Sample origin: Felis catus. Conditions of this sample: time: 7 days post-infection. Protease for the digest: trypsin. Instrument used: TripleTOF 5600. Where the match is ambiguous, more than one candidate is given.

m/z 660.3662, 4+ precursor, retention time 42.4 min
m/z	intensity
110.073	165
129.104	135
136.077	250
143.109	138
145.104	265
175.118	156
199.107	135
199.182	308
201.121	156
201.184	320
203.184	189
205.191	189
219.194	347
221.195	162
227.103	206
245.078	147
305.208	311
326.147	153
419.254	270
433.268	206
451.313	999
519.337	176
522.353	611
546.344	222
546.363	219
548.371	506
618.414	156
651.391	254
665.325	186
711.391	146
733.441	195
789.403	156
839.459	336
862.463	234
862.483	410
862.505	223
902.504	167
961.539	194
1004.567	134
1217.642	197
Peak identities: 451.313 y_1, 522.353 y_2, 433.268 b_2, 546.363 b_3, 1004.567 b_7
Possible sequences:
1) [iTRAQ8plex]-GAILSEEELAAMSPTAAAVAK[iTRAQ8plex] | 0.90
Mods: an iTRAQ 8-plex tag on the N-terminus and an iTRAQ 8-plex tag on K21
Elemental formula: C101[13C]14H196N28[15N]2O37S
Calculated monoisotopic mass: 2637.4509 Da
Matched intensity: 22%
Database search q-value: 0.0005
Organism: Felis catus
Observed mass: 2637.436 Da
Order not shown by the fragments: G1-A2, L4-E7, E8-V19